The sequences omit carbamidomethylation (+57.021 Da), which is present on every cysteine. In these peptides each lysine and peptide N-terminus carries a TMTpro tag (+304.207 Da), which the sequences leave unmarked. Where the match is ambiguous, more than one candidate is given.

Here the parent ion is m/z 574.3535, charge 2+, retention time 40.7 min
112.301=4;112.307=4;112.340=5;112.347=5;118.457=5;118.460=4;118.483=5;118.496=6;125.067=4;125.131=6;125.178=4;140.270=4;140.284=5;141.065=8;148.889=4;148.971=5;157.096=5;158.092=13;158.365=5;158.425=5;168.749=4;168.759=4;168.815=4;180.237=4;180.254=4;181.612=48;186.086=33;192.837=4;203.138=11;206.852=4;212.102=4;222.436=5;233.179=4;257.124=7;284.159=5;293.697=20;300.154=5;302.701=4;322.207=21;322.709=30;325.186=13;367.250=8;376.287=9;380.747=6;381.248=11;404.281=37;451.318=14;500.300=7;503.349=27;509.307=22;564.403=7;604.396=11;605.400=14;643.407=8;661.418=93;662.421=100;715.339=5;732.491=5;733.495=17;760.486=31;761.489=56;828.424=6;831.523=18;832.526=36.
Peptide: VVTGVANAL, 0.99
Molecular formula: C45[13C]7H91N11[15N]2O15 | Share of listed intensity explained: 29% | Bond coverage: 7 of 8 | Protein: Hemoglobin fetal subunit beta (P02081) | Residues: 132-140 | Protein's organism: Bos taurus | Residues whose order the peaks leave open: A8-L9
Identified fragments: 203.138 [y2] | 257.124 [internal ANA] | 300.154 [y3-17] | 376.287 [a1] | 404.281 [b1] | 503.349 [b2] | 604.396 [b3] | 643.407 [b4-18] | 661.418 [b4] | 732.491 [a5] | 760.486 [b5] | 831.523 [b6]

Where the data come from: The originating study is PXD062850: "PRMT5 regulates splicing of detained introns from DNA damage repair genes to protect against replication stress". Sample source (organism): Homo sapiens. The sample: material: Merkel cell carcinoma cells. Protease used: trypsin. Instrument used: Orbitrap Eclipse. Fragmentation used: HCD.